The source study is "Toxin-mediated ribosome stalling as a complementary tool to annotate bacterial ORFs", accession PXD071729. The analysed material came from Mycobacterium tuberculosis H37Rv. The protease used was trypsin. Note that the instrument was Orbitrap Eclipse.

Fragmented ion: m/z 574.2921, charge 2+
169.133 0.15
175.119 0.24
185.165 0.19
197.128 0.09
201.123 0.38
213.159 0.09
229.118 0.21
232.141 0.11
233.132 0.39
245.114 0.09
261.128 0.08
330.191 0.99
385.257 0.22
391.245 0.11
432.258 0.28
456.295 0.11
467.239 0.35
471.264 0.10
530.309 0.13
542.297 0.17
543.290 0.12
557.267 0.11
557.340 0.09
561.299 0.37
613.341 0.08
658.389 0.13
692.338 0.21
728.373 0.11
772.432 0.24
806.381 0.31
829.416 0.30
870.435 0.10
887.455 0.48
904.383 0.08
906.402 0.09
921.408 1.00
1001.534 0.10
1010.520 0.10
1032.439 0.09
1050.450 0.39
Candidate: M[Oxidation]LDNTTAPLR
Match confidence: 0.99
Runners-up: none close
PTMs: oxidation on M1; Molecular formula: C47H82N14O17S; Theoretical neutral mass: 1146.5703 Da; Backbone bonds with an ion: 7 of 9; Taxon: Mycobacterium tuberculosis; Measured neutral mass: 1146.570 Da; Residues the ladder does not order: M1-L2, P8-L9
Fragment annotation:
  175.12 y1
  197.13 b2-CH4SO
  233.13 a2
  261.13 b2
  385.26 y3
  456.30 y4
  542.30 p-CH4SO^2
  557.34 y5
  658.39 y6
  772.43 y7
  870.44 y8-NH3
  887.46 y8
Likely co-fragmented peptide: VEDNMESIGR (2+), giving b2 229.12, y2 232.14, y4 432.26, y5 561.30, y6 692.34, y7 806.38, y8 921.41, y9 1050.45